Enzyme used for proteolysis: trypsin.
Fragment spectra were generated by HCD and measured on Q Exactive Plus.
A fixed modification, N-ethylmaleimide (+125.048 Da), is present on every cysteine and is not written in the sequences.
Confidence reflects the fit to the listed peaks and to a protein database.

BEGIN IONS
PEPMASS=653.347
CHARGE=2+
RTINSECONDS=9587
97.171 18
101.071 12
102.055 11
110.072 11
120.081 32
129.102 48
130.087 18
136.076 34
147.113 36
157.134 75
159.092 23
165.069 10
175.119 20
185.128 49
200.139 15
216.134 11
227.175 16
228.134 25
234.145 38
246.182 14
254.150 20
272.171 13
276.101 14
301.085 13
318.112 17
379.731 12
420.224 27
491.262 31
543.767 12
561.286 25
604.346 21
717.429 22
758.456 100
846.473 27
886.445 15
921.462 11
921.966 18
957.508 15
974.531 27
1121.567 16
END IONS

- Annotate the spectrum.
  m/z 147.113: y1 +K
m/z 234.145: y2 +S
m/z 420.224: y3 +W
m/z 491.262: y4 +A
m/z 604.346: y5 +L
m/z 717.429: y6 +L
m/z 846.473: y7 +E
m/z 974.531: y8 +Q
m/z 1121.567: y9 +M[+15.9949]
m/z 561.286: y9 2+
m/z 185.128: b2 +AL
m/z 129.102: y1-H2O
m/z 130.087: y1-NH3
m/z 216.134: y2-H2O
m/z 957.508: y8-NH3
m/z 157.134: a2
m/z 227.175: internal LL
m/z 276.101: internal M[+15.9949]Q
m/z 101.071: immonium Q
m/z 102.055: immonium E
m/z 159.092: immonium W

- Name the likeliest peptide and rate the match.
  ALM[+15.9949]QELLAWSK - 99%